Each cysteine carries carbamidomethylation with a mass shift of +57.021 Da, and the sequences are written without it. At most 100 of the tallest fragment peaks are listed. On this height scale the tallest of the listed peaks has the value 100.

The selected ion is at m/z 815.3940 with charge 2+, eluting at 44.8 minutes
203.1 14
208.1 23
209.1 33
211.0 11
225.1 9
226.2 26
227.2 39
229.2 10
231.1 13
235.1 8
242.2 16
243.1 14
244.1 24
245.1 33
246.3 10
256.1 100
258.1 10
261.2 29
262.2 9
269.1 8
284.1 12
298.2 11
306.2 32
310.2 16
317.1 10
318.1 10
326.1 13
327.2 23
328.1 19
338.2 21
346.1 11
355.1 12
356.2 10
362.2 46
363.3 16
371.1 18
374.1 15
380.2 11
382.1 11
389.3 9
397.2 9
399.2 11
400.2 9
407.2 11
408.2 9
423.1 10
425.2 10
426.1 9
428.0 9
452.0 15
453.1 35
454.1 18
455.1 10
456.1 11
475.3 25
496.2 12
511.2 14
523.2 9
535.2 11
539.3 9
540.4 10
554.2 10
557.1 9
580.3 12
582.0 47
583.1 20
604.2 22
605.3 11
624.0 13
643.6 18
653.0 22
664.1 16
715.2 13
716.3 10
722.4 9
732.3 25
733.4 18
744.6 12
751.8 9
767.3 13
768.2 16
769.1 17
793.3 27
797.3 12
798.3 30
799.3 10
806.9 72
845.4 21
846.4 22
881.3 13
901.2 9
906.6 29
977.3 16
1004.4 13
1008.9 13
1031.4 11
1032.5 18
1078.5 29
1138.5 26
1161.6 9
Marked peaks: 261.2 y2 +NK; 362.2 y3 +T; 475.3 y4 +I; 604.2 y5 +E; 732.3 y6 +Q; 845.4 y7 +I; 1031.4 y8 +W; 226.2 b2 +QP; 355.1 b3 +E; 208.1 b2-H2O; 209.1 b2-NH3; 338.2 b3-NH3; 453.1 b4-NH3; 767.3 b6-H2O; 1138.5 b9-NH3; 327.2 a3; 363.3 y3 M+1; 605.3 y5 M+1
Best hit: QPEDEWIQEITNK (firm, 99%)
Precursor mass error: +3.2 ppm; Share of listed intensity explained: 24%; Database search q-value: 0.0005; Source protein: N5-carboxyaminoimidazole ribonucleotide synthase (purK, P12045); Position in protein: 358-370; Order not fixed by the main ion series: Q1-P2, D4-E5, N12-K13

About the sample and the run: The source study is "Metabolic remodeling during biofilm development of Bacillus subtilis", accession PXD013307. Source species: Bacillus subtilis subsp. subtilis NCIB 3610 = ATCC 6051 = DSM 10. Conditions of this sample: strain: NCIB 3610; material: pellicle biofilm cells; time: 32 h. Cleaved with trypsin. Fragmentation type: HCD. Fragment masses are of low resolution, good to about 0.5 m/z.